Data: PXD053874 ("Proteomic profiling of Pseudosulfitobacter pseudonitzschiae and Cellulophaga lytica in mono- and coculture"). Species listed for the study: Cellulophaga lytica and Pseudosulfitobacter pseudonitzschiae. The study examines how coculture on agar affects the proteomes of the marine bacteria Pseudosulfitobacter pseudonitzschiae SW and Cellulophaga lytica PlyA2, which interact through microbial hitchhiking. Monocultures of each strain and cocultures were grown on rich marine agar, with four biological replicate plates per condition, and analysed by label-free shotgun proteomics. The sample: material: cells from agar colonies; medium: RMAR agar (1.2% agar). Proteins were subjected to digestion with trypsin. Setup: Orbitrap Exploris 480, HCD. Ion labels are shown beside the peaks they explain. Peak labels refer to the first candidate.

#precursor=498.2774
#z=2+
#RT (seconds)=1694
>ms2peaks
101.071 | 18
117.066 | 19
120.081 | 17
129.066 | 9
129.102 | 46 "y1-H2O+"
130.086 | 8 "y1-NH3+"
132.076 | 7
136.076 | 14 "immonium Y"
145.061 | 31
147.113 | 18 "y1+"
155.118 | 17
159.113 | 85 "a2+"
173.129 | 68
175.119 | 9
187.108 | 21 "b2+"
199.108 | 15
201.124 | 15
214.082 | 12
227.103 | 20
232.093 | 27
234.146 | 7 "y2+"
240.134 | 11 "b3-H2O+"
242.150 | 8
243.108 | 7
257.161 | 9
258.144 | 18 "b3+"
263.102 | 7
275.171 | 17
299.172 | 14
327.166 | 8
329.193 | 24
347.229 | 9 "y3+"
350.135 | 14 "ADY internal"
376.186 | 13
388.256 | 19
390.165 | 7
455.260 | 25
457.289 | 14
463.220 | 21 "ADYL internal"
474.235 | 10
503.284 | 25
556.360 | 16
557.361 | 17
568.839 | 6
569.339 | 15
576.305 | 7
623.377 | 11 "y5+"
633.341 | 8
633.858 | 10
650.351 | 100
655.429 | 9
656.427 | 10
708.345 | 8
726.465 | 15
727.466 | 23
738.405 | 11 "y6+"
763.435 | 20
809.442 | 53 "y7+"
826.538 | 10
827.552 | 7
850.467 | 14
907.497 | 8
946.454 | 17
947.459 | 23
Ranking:
- SVADYLISK [0.99]
Matched intensity: 29%
Backbone bonds with an ion: 6 of 8
Protein: OmpA/MotB domain protein (Celly_2717, F0RAH1)
Position in protein: 313-321
Species: Cellulophaga lytica
Neutral mass: 994.540 Da
Order not fixed by the main ion series: S1-V2, Y5-L6
Further peaks fit a co-eluting peptide: GAPEYFVAVVKPGR (3+, m/z 497.28): 129.066 -> b2+; 175.119 -> y1+; 329.193 -> y3+; 457.289 -> y4+; 556.360 -> y5+; 655.429 -> y6+; 726.465 -> y7+